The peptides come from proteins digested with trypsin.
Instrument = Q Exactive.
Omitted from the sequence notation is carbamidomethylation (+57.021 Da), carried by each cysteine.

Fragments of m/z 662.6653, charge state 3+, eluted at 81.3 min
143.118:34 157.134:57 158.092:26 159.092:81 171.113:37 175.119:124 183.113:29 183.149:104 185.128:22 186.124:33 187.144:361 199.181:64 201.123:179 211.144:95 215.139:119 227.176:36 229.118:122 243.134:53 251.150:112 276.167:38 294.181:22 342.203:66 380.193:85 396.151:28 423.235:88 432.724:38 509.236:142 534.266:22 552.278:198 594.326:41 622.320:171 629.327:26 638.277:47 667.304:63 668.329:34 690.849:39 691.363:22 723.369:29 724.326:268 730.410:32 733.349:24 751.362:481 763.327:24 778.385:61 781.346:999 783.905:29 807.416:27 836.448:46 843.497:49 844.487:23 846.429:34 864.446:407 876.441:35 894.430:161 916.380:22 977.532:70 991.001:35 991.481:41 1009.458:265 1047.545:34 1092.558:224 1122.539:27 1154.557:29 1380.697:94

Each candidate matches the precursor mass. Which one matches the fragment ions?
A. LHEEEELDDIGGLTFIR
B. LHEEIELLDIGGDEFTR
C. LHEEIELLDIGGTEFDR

Answer: B
b and y ions with a match: 5 for A, 19 for B and 16 for C.

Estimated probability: 0.99
Interpreted peaks: internal IG-CO 143.118, y1-NH3 158.092, internal IG 171.113, y1 175.119, internal LL-CO 199.181, internal LD-CO 201.123, internal EI-CO 215.139, internal LL 227.176, internal LD 229.118, internal EI 243.134, b2 251.150, y2 276.167, internal LLD 342.203, b3 380.193, internal HEE 396.151, y3 423.235, b7 2+ 432.724, b4 509.236, y4-H2O 534.266, y4 552.278, a5 594.326, b5 622.320, y5 667.304, a6 723.369, y6 724.326, b6-H2O 733.349, b6 751.362, y7 781.346, a7 836.448, b7-H2O 846.429, b7 864.446, y8 894.430, b8 977.532, y9 1009.458, b9 1092.558, y10 1122.539